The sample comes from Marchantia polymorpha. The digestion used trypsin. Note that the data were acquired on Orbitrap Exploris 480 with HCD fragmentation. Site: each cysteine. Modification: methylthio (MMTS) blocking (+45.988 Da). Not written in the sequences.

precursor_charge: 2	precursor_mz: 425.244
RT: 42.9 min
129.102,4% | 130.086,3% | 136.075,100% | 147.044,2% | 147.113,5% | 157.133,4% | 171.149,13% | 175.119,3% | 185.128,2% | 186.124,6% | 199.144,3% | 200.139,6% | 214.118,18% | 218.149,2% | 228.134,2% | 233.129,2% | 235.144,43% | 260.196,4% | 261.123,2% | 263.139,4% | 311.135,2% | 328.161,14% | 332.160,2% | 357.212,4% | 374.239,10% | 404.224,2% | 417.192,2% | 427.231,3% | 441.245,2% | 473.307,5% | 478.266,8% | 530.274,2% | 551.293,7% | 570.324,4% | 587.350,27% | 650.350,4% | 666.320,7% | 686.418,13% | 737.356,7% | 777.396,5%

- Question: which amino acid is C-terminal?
  That is lysine (K).

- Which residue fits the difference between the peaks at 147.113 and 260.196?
  Measured gap 113.083 versus residue mass 113.084: a match to leucine or isoleucine (L/I).

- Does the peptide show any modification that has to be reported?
  Modifications to report: none.

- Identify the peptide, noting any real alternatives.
  YVNVNIK
Confidence in the match: firm, 99%
Lower-ranked matches: -

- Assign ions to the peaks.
  129.102 = y1-18, 130.086 = y1-17, 136.075 = immonium Y, 147.113 = y1, 186.124 = internal VN-28, 200.139 = internal NI-28, 214.118 = internal VN, 228.134 = internal NI, 235.144 = a2, 260.196 = y2, 263.139 = b2, 328.161 = internal NVN, 357.212 = y3-17, 374.239 = y3, 427.231 = internal VNVN, 441.245 = internal NVNI, 473.307 = y4, 570.324 = y5-17, 587.350 = y5, 686.418 = y6